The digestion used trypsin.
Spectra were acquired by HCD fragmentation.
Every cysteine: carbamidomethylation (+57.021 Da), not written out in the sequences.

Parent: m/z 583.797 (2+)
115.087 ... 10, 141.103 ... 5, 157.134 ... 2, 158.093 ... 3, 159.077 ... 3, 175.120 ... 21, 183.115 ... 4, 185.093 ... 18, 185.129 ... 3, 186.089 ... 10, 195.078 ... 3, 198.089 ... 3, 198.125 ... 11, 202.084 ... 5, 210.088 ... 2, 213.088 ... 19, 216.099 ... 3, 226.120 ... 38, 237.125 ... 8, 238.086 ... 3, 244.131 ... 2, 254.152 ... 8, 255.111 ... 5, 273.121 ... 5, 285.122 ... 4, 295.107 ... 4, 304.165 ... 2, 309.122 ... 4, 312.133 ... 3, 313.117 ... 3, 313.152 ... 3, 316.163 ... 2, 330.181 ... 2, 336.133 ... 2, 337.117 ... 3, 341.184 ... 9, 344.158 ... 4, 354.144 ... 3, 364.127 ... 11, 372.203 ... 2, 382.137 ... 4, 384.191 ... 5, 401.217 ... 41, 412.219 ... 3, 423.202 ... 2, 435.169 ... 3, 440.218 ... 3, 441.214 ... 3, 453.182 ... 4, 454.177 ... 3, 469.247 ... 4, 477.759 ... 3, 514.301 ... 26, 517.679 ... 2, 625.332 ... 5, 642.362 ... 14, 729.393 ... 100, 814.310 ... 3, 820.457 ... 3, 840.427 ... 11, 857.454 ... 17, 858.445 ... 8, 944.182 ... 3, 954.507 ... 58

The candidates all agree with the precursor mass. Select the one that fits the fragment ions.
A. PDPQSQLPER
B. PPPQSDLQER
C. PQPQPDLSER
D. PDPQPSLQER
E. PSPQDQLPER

Answer: A, PDPQSQLPER.

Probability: 0.99
Interpreted peaks: 175.120 (y_1), 304.165 (y_2), 401.217 (y_3), 514.301 (y_4), 642.362 (y_5), 729.393 (y_6), 857.454 (y_7), 954.507 (y_8), 477.759 (y_8^2), 213.088 (b_2), 158.093 (y_1-17), 384.191 (y_3-17), 625.332 (y_5-17), 840.427 (y_7-17), 469.247 (y_8-17^2), 195.078 (b_2-18), 185.093 (a_2), 198.089 (int QS-18), 198.125 (int PQ-28), 216.099 (int QS), 226.120 (int PQ), 313.152 (int PQS), 344.158 (int QSQ), 441.214 (int PQSQ)